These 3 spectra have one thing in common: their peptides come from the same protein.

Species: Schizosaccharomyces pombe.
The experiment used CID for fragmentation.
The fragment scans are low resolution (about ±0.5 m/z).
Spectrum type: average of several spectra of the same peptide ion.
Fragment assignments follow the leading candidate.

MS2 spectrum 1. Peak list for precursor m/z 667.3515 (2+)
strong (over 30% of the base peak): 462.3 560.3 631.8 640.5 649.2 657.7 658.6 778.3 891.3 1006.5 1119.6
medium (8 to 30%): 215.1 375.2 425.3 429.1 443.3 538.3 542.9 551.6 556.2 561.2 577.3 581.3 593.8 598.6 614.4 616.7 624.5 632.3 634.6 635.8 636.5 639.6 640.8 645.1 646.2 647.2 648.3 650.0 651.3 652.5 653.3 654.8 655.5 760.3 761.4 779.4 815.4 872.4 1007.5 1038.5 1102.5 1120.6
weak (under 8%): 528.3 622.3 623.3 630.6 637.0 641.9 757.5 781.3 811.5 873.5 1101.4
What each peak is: [(375.2, "y_3"), (462.3, "y_4"), (577.3, "y_5"), (778.3, "y_7"), (891.3, "y_8"), (1006.5, "y_9"), (1119.6, "y_10"), (215.1, "b_2"), (443.3, "b_4"), (556.2, "b_5"), (757.5, "b_7"), (872.4, "b_8"), (1102.5, "y_10-17"), (425.3, "b_4-18"), (538.3, "b_5-18"), (528.3, "a_5"), (560.3, "y_10(2+) or y_5-17"), (658.6, "p-18(2+)"), (779.4, "y_7 iso1"), (1007.5, "y_9 iso1"), (1120.6, "y_10 iso1")]
Peptide matches:
* TILDLNSDSSLR (99%)

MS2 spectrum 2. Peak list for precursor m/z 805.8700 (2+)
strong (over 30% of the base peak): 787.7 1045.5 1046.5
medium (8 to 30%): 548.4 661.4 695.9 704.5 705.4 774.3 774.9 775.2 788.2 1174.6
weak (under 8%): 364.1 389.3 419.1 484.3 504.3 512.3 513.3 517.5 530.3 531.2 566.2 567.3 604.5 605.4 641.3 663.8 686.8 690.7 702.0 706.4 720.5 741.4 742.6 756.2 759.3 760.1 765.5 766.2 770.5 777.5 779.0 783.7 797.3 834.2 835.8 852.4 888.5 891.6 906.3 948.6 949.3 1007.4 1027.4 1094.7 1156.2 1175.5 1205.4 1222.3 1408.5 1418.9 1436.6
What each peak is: [(389.3, "y_3"), (517.5, "y_4"), (604.5, "y_5"), (705.4, "y_6"), (891.6, "y_8"), (948.6, "y_9"), (1045.5, "y_10"), (1174.6, "y_11"), (661.4, "y_12(2+)"), (566.2, "b_5"), (720.5, "b_7"), (777.5, "b_8"), (906.3, "b_9"), (1007.4, "b_10"), (1436.6, "b_14"), (695.9, "y_13-18(2+)"), (419.1, "b_4-18"), (548.4, "b_5-18"), (759.3, "b_8-18"), (888.5, "b_9-18"), (1205.4, "b_12-17"), (567.3, "b_5 iso1"), (605.4, "y_5 iso1"), (706.4, "y_6 iso1"), (1046.5, "y_10 iso1"), (1175.5, "y_11 iso1")]
Peptide matches:
* TTSM(+15.99)EPGGETSQTLR (99%)

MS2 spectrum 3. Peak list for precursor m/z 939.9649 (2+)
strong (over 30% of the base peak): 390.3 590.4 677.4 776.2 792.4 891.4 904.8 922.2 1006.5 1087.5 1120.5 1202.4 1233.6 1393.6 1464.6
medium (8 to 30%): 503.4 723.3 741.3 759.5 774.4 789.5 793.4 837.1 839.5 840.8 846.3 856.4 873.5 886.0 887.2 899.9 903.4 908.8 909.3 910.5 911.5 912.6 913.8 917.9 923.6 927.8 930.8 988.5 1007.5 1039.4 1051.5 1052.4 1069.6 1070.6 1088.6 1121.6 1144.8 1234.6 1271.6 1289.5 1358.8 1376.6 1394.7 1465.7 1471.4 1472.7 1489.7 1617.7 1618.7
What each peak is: [(390.3, "y_3"), (503.4, "y_4"), (590.4, "y_5"), (677.4, "y_6"), (792.4, "y_7"), (891.4, "y_8"), (1006.5, "y_9"), (1120.5, "y_10"), (1233.6, "y_11"), (1393.6, "y_12"), (1464.6, "y_13"), (789.5, "y_14(2+)"), (759.5, "b_7"), (873.5, "b_8"), (988.5, "b_9"), (1087.5, "b_10"), (1289.5, "b_12"), (1376.6, "b_13"), (1489.7, "b_14"), (1617.7, "b_15"), (774.4, "y_7-18"), (741.3, "b_7-18"), (856.4, "b_8-17"), (1069.6, "b_10-18"), (1271.6, "b_12-18"), (1472.7, "b_14-17"), (930.8, "p-18(2+)"), (793.4, "y_7 iso1"), (1007.5, "y_9 iso1"), (1070.6, "b_10-18 iso1"), (1088.6, "b_10 iso1"), (1121.6, "y_10 iso1"), (1234.6, "y_11 iso1"), (1394.7, "y_12 iso1"), (1465.7, "y_13 iso1"), (1618.7, "b_15 iso1")]
Peptide matches:
* STILAC(+57.02)LNDVDSSIQSR (99%)

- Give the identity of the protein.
  AP-1 complex subunit gamma-1 (apl4, Q9UU81).

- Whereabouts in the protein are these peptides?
  TILDLNSDSSLR (323-334), STILACLNDVDSSIQSR (376-392), TTSMEPGGETSQTLR (811-825).

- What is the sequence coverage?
  Residue count: 44 covered of 865 total (5%).